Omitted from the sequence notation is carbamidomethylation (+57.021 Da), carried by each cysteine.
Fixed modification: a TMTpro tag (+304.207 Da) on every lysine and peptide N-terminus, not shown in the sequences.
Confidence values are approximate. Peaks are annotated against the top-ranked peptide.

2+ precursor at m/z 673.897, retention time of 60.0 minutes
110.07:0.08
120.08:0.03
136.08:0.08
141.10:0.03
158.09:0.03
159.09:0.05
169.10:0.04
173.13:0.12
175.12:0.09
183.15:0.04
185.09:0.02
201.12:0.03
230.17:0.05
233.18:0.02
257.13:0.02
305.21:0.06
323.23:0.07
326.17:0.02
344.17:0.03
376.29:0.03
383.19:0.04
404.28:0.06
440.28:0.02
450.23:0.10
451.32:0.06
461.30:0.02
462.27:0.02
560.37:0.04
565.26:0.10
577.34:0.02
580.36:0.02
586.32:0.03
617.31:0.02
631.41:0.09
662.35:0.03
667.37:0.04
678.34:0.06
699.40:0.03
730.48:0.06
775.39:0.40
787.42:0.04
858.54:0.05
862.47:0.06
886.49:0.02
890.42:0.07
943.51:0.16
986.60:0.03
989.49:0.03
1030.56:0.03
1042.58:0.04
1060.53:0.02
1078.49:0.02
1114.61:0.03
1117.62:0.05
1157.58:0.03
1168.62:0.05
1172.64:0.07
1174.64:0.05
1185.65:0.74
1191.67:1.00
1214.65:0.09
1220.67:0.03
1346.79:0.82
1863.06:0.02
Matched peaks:
y(1) +R: 175.12
y(4) +QQW: 617.31
y(6) +AV: 787.42
y(7) +V: 886.49
y(8) +G: 943.51
b(1) +V: 404.28
b(2) +G: 461.30
b(3) +V: 560.37
b(4) +A: 631.41
b(5) +V: 730.48
b(6) +Q: 858.54
b(7) +Q: 986.60
y(1)-NH3: 158.09
y(2)-NH3: 344.17
a(1): 376.29
precursor: 1346.79
immonium W: 159.09
cleaved tag: 305.21
Sequence: VGVAVQQWR
Confidence: 90%
Molecular formula: C55[13C]7H100N16[15N]2O15; Monoisotopic mass: 1345.7791 Da; Cleavages seen: 8 of 8; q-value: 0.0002; Protein: E3 ubiquitin-protein ligase listerin (Ltn1, F1M9Q3); Organism: Rattus norvegicus; Neutral mass: 1345.779 Da

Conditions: Material from Rattus norvegicus was analysed. Sample conditions: material: hippocampus; time: young adult (8 weeks old at start); tmt mix: ethanol gavage and water gavage rats; fraction: 10. The digestion used trypsin. The instrument used was Q Exactive HF.